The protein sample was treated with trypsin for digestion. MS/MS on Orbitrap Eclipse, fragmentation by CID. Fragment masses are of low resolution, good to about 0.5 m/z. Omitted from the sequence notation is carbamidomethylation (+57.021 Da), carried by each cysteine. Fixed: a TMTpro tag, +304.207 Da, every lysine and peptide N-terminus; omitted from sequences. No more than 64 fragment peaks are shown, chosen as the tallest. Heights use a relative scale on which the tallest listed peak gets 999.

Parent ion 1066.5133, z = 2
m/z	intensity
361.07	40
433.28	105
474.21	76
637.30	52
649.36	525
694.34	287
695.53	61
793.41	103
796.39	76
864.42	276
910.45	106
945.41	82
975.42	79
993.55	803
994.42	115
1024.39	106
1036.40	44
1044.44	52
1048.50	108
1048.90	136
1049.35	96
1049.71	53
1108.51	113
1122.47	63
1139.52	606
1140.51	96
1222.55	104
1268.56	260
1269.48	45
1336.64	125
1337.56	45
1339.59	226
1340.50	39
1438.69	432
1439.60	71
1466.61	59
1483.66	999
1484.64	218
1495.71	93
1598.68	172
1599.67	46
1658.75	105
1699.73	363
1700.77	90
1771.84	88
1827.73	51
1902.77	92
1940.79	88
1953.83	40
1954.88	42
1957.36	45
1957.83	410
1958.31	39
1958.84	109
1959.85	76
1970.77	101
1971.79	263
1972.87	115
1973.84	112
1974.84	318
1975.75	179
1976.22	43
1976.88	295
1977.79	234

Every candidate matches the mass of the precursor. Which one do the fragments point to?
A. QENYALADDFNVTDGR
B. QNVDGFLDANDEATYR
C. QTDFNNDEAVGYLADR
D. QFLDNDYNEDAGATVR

Selected: C, QTDFNNDEAVGYLADR. b and y ions matched to peaks: 5 for A, 4 for B, 26 for C and 4 for D.

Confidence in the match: 0.99
Marked peaks: y3+ = 361.07, y4+ = 474.21, y5+ = 637.30, y6+ = 694.34, y7+ = 793.41, y8+ = 864.42, y9+ = 993.55, y10+ = 1108.51, y11+ = 1222.55, y12+ = 1336.64, y13+ = 1483.66, y14+ = 1598.68, y15+ = 1699.73, b1+ = 433.28, b3+ = 649.36, b4+ = 796.39, b5+ = 910.45, b6+ = 1024.39, b7+ = 1139.52, b8+ = 1268.56, b9+ = 1339.59, b10+ = 1438.69, b11+ = 1495.71, b12+ = 1658.75, b13+ = 1771.84, b15+ = 1957.83, y9-H2O+ = 975.42, y13-NH3+ = 1466.61, b7-NH3+ = 1122.47, b15-NH3+ = 1940.79, y6+ 13C = 695.53, y9+ 13C = 994.42, b7+ 13C = 1140.51, b8+ 13C = 1269.48, y12+ 13C = 1337.56, b9+ 13C = 1340.50, b10+ 13C = 1439.60, y13+ 13C = 1484.64, y14+ 13C = 1599.67, y15+ 13C = 1700.77